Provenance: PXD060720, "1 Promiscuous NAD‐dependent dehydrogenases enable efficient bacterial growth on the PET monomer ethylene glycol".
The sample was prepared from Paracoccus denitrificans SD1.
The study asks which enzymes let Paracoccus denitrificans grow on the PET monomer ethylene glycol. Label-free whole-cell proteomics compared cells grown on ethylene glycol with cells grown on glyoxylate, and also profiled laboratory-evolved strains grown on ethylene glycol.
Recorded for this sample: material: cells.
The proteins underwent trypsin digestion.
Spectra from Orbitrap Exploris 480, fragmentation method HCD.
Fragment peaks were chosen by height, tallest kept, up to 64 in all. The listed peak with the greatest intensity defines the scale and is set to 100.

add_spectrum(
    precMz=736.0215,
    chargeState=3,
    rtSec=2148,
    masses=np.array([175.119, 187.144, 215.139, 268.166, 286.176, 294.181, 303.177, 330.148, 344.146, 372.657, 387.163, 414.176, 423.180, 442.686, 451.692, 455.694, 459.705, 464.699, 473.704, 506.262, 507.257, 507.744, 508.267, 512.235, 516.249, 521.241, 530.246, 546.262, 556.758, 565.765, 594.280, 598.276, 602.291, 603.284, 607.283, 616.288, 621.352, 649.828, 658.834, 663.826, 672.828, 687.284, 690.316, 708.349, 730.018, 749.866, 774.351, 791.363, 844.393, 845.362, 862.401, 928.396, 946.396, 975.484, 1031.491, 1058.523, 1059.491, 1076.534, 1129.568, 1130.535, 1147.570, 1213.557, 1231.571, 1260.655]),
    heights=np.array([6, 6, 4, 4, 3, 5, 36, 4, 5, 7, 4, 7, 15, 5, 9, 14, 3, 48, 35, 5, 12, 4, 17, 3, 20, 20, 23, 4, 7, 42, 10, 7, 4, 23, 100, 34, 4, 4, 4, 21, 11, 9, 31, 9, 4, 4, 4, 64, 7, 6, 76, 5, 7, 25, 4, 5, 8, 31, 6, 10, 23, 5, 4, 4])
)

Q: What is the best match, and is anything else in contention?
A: DRDYHGTTIATLATSGQDQR
Probability correct: 0.99
Next best: -

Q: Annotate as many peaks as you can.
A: y1 175.12, y2 303.18, y4 546.26, y5 603.28, y6 690.32, y7 791.36, y8 862.40, y9 975.48, y10 1076.53, y11 1147.57, y12 1260.66, b3 387.16, b5 687.28, b5^2 344.15, b6^2 372.66, b7^2 423.18, b8 946.40, b8^2 473.70, b9 1059.49, b9^2 530.25, b10^2 565.77, b11 1231.57, b11^2 616.29, b12^2 672.83, b13^2 708.35, y8-H2O 844.39, y10-H2O 1058.52, y11-H2O 1129.57, b7-H2O^2 414.18, b8-H2O 928.40, b8-H2O^2 464.70, b9-H2O^2 521.24, b10-H2O^2 556.76, b11-H2O 1213.56, b11-H2O^2 607.28, b12-H2O^2 663.83, b14-H2O^2 749.87, a9 1031.49, precursor-H2O^3 730.02, internal TI-CO 187.14, internal TI 215.14, internal TIA-H2O 268.17, internal TIA 286.18

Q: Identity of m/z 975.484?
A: The identity of the m/z 975.484 peak is y9: the last 9 residues (LATSGQDQR), charge 1+.